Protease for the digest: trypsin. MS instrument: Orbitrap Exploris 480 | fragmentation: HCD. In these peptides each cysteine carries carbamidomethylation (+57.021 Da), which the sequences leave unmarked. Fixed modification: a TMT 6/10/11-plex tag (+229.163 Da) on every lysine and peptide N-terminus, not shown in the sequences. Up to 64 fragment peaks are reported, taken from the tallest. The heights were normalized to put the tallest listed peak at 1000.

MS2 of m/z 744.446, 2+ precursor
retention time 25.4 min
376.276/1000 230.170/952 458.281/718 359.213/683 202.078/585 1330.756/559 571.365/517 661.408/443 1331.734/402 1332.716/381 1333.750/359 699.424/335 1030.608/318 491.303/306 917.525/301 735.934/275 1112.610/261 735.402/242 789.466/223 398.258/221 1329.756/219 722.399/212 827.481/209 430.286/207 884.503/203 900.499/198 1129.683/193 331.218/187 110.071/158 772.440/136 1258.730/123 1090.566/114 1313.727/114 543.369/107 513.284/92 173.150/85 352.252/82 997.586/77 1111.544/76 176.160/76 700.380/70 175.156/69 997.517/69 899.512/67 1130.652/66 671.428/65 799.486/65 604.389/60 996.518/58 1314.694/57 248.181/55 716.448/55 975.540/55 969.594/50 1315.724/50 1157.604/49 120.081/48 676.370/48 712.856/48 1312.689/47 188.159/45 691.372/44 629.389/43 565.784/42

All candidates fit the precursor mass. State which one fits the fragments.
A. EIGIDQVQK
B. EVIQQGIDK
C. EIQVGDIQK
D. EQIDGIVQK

(B)
The matched b and y ions number 4 for A, 16 for B, 6 for C and 4 for D.

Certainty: 0.99
Identified fragments: [(230.170, "intact tag"), (331.218, "a1"), (359.213, "b1"), (376.276, "y1"), (430.286, "a2"), (458.281, "b2"), (491.303, "y2"), (543.369, "a3"), (571.365, "b3"), (604.389, "y3"), (661.408, "y4"), (671.428, "a4"), (699.424, "b4"), (735.934, "p-NH3^2"), (772.440, "y5-NH3"), (789.466, "y5"), (799.486, "a5"), (827.481, "b5"), (884.503, "b6"), (899.512, "y6-H2O"), (900.499, "y6-NH3"), (917.525, "y6"), (969.594, "a7"), (997.586, "b7"), (1030.608, "y7"), (1112.610, "b8"), (1129.683, "y8")]